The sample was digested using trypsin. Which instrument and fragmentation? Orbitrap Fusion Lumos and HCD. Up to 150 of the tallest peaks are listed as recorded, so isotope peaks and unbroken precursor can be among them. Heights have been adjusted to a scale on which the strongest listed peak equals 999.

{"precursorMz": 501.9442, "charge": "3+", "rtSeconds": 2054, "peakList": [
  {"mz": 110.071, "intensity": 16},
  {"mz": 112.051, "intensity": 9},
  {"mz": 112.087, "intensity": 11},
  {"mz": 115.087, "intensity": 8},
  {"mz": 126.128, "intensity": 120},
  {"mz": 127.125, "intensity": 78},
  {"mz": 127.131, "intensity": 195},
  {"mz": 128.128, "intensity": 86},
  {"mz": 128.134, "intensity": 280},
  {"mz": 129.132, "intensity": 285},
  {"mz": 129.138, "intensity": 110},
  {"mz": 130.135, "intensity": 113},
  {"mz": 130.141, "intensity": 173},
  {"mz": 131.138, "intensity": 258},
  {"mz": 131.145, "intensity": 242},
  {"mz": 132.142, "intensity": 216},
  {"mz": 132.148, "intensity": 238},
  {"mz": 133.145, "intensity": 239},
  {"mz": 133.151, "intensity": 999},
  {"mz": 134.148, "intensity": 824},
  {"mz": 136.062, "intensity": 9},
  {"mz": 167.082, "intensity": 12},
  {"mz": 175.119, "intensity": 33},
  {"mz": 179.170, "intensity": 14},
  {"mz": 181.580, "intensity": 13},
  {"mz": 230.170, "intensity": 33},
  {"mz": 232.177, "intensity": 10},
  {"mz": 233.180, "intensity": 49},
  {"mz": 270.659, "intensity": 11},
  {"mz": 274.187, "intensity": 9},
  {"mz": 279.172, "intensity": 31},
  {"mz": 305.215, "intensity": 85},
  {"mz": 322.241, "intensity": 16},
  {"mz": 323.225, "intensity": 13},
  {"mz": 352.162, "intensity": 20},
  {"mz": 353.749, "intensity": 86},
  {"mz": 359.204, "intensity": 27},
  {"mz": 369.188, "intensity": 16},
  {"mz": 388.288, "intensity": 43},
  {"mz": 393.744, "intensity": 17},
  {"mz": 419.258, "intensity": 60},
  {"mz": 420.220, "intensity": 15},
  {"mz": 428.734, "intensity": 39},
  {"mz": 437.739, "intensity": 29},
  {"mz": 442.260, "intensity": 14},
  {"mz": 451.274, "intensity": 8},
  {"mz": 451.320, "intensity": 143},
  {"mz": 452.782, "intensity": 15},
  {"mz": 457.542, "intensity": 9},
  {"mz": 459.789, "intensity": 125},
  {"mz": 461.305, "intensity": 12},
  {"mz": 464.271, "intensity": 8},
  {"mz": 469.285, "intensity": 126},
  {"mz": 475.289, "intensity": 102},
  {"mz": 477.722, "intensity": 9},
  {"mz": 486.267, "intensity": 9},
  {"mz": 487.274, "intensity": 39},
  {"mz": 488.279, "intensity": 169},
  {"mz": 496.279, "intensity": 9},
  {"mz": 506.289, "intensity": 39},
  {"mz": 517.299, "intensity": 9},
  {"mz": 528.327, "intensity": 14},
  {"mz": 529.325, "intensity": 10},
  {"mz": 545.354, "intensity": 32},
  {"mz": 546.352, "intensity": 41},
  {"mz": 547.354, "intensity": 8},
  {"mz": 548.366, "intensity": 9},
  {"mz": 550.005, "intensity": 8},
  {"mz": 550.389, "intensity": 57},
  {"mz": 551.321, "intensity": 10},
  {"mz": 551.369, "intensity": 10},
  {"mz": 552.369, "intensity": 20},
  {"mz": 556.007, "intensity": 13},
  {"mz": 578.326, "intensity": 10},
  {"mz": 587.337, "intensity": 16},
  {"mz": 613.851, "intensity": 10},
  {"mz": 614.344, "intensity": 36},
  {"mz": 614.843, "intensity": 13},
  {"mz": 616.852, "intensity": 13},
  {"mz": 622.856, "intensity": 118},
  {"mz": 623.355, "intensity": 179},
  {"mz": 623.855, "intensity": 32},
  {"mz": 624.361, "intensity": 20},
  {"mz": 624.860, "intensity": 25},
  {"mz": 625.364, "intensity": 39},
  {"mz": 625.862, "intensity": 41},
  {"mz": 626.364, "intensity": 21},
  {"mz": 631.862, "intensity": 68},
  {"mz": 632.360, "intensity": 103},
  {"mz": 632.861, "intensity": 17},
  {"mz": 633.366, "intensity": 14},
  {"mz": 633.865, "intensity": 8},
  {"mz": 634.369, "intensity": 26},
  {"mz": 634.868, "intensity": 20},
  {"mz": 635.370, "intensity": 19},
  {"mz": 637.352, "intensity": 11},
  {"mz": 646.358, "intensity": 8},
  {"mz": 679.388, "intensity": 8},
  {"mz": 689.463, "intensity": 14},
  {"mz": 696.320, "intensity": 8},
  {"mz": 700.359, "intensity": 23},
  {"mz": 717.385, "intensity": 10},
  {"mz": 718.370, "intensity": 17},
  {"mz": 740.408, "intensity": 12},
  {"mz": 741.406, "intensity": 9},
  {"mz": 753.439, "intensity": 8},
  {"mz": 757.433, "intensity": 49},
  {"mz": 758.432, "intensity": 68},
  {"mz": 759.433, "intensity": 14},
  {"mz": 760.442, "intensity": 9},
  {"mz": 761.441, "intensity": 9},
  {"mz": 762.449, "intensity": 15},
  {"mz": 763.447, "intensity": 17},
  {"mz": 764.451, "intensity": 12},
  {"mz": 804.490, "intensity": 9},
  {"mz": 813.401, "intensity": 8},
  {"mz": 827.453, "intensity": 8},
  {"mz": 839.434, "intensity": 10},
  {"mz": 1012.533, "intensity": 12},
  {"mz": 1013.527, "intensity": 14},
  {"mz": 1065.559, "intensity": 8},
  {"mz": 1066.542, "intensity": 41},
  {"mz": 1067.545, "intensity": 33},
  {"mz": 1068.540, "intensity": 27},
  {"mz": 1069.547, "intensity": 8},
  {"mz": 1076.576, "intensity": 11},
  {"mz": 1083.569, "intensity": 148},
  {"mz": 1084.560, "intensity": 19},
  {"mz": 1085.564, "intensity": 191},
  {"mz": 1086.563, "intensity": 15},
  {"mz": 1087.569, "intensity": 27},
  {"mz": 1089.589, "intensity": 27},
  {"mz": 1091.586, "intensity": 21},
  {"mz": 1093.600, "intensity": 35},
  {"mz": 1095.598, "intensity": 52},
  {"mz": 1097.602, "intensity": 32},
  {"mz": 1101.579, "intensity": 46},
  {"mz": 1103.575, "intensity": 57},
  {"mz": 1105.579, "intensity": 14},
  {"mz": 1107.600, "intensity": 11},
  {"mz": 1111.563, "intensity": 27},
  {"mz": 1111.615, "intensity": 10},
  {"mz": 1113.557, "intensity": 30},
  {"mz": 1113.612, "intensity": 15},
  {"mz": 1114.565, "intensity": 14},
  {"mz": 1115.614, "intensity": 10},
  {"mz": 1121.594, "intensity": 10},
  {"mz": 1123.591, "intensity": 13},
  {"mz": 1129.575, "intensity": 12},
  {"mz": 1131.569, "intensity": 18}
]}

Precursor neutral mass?
1502.811 Da, the result of (m/z minus 1.00728) times 3.

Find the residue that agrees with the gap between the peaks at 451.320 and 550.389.
Between the peaks lies a gap of 99.069, matching valine (V), for which the residue mass is 99.068.

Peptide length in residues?
7 residues in total.

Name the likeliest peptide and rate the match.
[TMTpro]-NS[Phospho]PDRVK[TMTpro]
Certainty: 0.99

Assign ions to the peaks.
  451.32 y1
  550.39 y2
  353.75 y3²⁺
  459.79 y5²⁺
  1085.56 y6
  419.26 b1
  477.72 b5²⁺
  689.46 y3-NH3
  804.49 y4-NH3
  451.27 y5-NH3²⁺
  488.28 b2-H3PO4
  700.36 b4-H3PO4
  428.73 b5-H3PO4²⁺
  469.29 precursor-H3PO4³⁺
  369.19 internal PDR
  112.09 imm(R-NH3)
  305.22 tag ion
  126.13 reporter
  127.13 reporter
  127.13 reporter
  128.13 reporter
  128.13 reporter
  129.13 reporter
  129.14 reporter
  130.14 reporter
  130.14 reporter
  131.14 reporter
  131.15 reporter
  132.14 reporter
  132.15 reporter
  133.15 reporter
  133.15 reporter
  134.15 reporter
  1086.56 y6 isotope

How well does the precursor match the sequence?
Taking 501.9441 as the calculated m/z, the error equals +0.3 ppm.

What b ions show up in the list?
b1 and b5.

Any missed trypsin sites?
1 in total, after R5.

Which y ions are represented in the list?
y1, y2, y3, y5 and y6.